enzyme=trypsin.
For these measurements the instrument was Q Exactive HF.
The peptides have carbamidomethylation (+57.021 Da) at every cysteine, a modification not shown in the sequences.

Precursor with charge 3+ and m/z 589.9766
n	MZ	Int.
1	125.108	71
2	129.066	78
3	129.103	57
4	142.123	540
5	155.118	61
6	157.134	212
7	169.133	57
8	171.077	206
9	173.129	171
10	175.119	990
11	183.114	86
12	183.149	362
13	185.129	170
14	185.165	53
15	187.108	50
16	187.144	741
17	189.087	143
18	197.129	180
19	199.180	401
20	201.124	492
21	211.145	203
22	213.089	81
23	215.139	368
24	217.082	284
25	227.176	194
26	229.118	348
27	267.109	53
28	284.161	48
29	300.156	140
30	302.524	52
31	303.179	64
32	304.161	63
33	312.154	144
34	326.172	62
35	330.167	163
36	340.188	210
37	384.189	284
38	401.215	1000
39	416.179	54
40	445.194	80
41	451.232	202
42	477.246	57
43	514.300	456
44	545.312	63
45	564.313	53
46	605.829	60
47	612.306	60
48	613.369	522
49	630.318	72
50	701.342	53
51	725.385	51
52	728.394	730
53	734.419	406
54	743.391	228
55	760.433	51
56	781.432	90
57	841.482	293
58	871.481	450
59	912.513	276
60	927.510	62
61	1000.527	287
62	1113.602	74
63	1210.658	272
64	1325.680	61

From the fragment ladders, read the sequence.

Charge 3+ and m/z 589.9766 put the neutral mass of the precursor at 1766.908 Da.

y ladder (C-terminus first), start = water + proton (19.018):
y1 175.119: +156.101 = R
y2 304.161: +129.042 = E
y3 451.232: +147.071 = F
y4 564.313: +113.081 = L/I
y6 734.419: +170.106 = tentatively A + V, or G + L/I, order unknown
y7 871.481: +137.062 = H
y8 1000.527: +129.046 = E
y9 1113.602: +113.075 = L/I
y10 1210.658: +97.056 = P
y11 1325.680: +115.022 = D
Last y -> MH+ (whole peptide): 442.24 = an unresolved gap

b series, read from the N-terminus, beginning at a proton (1.007):
b2 215.139: +214.132 = tentatively L/I + T, order unknown
b3 330.167: +115.028 = D

Across the two ladders, b 330.167 to the complement of y 1325.680: 113.08 = L/I

Reading, N- to C-terminus: <gap 214.132>DLDPLEH<gap 170.106>LFER (unresolved stretches are given as masses). L is written for L/I.

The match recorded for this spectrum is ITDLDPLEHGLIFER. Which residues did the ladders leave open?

The gap of 214.132 is IT, calculated 214.132.
The gap of 170.106 is GL, calculated 170.106.
Total: 1766.920 Da calculated, 1766.908 Da from the precursor.

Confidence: 90%
Interpreted peaks: y1 175.119, y2 304.161, y3 451.232, y4 564.313, y6 734.419, y7 871.481, y8 1000.527, y9 1113.602, y10 1210.658, y10++ 605.829, y11 1325.680, b2 215.139, b3 330.167, b2-H2O 197.129, b3-H2O 312.154, a2 187.144, internal LDP 326.172, internal PLE 340.188, internal TDLD 445.194, internal PLEH 477.246
Probably co-isolated: ILTSEQALALDVIPER, 3+, precursor 590.00. Ions: b2 227.176, y3 401.215, y4 514.300, y5 613.369, y6 728.394, b7 743.391, y7 841.482, y8 912.513, b9 927.510